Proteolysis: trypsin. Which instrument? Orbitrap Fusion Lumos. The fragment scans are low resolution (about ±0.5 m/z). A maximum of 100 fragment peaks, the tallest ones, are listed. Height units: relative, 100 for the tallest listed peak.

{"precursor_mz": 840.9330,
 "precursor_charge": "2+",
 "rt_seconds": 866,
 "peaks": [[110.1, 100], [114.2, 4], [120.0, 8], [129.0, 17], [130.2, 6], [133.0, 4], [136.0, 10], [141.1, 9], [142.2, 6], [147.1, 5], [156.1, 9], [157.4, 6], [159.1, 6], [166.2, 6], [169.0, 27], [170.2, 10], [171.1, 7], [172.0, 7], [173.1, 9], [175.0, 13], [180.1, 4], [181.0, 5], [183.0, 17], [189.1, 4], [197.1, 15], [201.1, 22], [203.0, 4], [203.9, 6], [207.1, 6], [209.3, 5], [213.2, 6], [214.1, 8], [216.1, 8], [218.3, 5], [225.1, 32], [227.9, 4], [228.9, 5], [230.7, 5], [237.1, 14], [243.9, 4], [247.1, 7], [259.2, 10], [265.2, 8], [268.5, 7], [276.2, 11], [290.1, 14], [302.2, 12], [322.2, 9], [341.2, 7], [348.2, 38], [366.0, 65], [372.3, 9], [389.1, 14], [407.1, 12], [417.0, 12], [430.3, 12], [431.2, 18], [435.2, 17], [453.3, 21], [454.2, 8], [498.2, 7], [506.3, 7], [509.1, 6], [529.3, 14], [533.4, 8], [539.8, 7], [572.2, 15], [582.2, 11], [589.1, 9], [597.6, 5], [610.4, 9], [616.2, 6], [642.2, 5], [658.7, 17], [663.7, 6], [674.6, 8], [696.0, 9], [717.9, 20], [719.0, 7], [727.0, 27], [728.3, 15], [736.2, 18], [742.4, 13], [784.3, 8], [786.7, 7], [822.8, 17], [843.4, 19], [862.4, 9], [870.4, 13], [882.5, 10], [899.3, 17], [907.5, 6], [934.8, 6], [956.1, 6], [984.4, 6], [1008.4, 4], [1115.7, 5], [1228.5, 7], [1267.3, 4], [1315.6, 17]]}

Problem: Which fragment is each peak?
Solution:
* 110.1 = imm(H)
* 120.0 = imm(F)
* 136.0 = imm(Y)
* 175.0 = y1
* 201.1 = a2
* 228.9 = b2
* 276.2 = y2
* 366.0 = b3
* 389.1 = y3
* 435.2 = b4-H2O
* 572.2 = y5-NH3
* 589.1 = y5
* 717.9 = y12-H2O^2+
* 727.0 = y12^2+
* 736.2 = y6
* 899.3 = y7
* 1228.5 = y10
* 1315.6 = y11

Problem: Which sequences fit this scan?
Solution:
1) EVHSLSEYFSLLTR (confidence 0.99)

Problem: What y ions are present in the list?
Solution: y1, y2, y3, y5, y6, y7, y10, y11 and y12.

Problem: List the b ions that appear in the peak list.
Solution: b2 and b3.

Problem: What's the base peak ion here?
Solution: The signal at m/z 110.1 is annotated imm(H): the immonium ion of histidine.